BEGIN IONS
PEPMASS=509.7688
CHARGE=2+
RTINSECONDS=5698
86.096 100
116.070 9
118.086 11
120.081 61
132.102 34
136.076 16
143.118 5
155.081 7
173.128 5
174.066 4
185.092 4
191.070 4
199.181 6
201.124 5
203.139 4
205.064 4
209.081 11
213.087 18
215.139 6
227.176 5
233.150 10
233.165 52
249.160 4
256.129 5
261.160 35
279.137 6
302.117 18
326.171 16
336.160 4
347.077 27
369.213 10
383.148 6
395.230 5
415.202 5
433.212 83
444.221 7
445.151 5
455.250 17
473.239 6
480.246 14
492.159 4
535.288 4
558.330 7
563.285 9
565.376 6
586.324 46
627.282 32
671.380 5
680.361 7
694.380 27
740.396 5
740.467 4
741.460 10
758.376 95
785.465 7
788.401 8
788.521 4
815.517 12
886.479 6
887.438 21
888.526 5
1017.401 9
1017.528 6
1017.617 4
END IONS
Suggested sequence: FLPDLPGM[Oxidation]I (0.99)
Modified residues: oxidation on M8
Molecular formula: C48H75N9O13S
Theoretical neutral mass: 1017.5205 Da
Matched intensity: 72%
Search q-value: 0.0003
From protein: Mediator of RNA polymerase II transcription subunit 19 (MED19, A0JLT2)
Measured neutral mass: 1017.523 Da
Identified fragments:
86.096  imm. L/I
120.081  imm. F
132.102  y1
155.081  int. PG
185.092  int. PD-CO
205.064  int. GM[Oxidation]
213.087  int. PD
215.139  y2-CH4SO
233.165  a2
261.160  b2
279.137  y2
302.117  int. PGM[Oxidation]
326.171  int. LPD
336.160  y3
369.213  y4-CH4SO
415.202  y4-H2O
433.212  y4
473.239  b4
480.246  int. PDLPG
558.330  a5
586.324  b5
627.282  int. PDLPGM[Oxidation]
694.380  y7-CH4SO
740.396  b7
758.376  y7
887.438  b8

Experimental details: organism=Homo sapiens. Experimental condition: run type: fraction series; strain: SK-N-MC expressing HLA-A*02:01; material: cells; health: Ewing sarcoma; treatment: untreated; extract: HLA class I peptides (bb7.2 immunoprecipitation); fraction: 10. No protease was used to prepare these peptides. Spectra from Orbitrap Fusion.